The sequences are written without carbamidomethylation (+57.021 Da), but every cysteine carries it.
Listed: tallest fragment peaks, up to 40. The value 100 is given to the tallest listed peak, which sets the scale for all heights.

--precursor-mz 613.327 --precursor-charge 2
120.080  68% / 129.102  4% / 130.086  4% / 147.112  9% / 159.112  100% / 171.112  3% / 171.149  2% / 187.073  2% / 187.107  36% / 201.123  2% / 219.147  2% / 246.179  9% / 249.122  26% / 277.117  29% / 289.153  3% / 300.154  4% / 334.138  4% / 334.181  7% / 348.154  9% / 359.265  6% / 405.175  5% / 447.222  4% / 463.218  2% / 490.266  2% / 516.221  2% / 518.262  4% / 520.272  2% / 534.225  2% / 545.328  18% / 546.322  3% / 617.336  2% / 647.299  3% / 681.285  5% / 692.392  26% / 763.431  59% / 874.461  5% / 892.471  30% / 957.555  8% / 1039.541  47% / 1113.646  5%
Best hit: SVFEAFGEIVK (confidence 0.99)
PTMs: none | Chemical formula: C58H88N12O17 | Matched intensity: 91% | Organism: Caenorhabditis elegans | Observed mass: 1224.639 Da | Order taken from the database: S1-V2, G7-E8
Fragment matches:
120.080  68% = imm. F / 129.102  4% = y1-H2O / 130.086  4% = y1-NH3 / 147.112  9% = y1 / 159.112  100% = a2 / 171.112  3% = unassigned / 171.149  2% = unassigned / 187.073  2% = unassigned / 187.107  36% = b2 / 201.123  2% = unassigned / 219.147  2% = unassigned / 246.179  9% = y2 / 249.122  26% = internal FE-CO / 277.117  29% = internal FE / 289.153  3% = unassigned / 300.154  4% = internal GEI / 334.138  4% = internal FGE / 334.181  7% = b3 / 348.154  9% = internal FEA / 359.265  6% = y3 / 405.175  5% = internal EAFG / 447.222  4% = internal VFEA / 463.218  2% = b4 / 490.266  2% = unassigned / 516.221  2% = unassigned / 518.262  4% = unassigned / 520.272  2% = y9++ / 534.225  2% = unassigned / 545.328  18% = y5 / 546.322  3% = unassigned / 617.336  2% = unassigned / 647.299  3% = unassigned / 681.285  5% = unassigned / 692.392  26% = y6 / 763.431  59% = y7 / 874.461  5% = y8-H2O / 892.471  30% = y8 / 957.555  8% = unassigned / 1039.541  47% = y9 / 1113.646  5% = unassigned

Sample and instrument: The sample analysed here came from Caenorhabditis elegans. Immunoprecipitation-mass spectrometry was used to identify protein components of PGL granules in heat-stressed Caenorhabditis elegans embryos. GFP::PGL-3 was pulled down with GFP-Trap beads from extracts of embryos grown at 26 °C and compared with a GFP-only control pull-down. Experimental condition: material: embryos; treatment: heat stress (26 °C); extract: GFP-Trap immunoprecipitation. Proteins were cut into peptides with trypsin. Instrument: Orbitrap Exploris 480; fragmentation: HCD.